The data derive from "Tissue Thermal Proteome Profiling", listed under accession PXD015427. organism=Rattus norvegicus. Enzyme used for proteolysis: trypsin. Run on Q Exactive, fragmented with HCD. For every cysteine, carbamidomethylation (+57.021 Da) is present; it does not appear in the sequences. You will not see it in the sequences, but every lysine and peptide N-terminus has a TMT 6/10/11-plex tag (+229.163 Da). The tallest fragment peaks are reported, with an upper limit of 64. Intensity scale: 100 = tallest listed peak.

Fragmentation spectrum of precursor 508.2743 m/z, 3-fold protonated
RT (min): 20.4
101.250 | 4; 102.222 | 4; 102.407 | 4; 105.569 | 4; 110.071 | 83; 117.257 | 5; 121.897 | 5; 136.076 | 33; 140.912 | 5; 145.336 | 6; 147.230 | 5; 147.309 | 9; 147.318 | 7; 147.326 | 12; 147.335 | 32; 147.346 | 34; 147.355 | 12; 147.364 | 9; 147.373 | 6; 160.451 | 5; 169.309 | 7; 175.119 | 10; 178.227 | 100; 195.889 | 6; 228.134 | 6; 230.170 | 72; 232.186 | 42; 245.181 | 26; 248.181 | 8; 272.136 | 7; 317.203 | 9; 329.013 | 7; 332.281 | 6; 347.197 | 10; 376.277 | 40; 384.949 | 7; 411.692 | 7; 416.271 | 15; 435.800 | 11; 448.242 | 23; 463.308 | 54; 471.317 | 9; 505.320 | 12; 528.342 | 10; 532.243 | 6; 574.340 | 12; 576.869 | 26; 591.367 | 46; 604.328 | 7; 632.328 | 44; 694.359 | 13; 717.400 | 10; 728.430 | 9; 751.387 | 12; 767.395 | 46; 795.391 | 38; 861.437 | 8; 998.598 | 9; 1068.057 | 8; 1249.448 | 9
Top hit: MSPSYHQSK 98%
Mods: only the fixed ones
Chemical formula: C61[13C]8H109N15[15N]2O19S
Theoretical neutral mass: 1521.8015 Da
Mass error: -0.3 ppm
Share of listed intensity explained: 46%
Backbone bonds with an ion: 6 of 8
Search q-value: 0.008
Residues whose order the peaks leave open: M1-S2, P3-S4
Interpreted peaks:
imm H 110.07
imm Y 136.08
intact tag 230.17
y1 376.28
b2 448.24
y2 463.31
y3-NH3 574.34
y3 591.37
b4 632.33
y4 728.43
a5 767.40
b5 795.39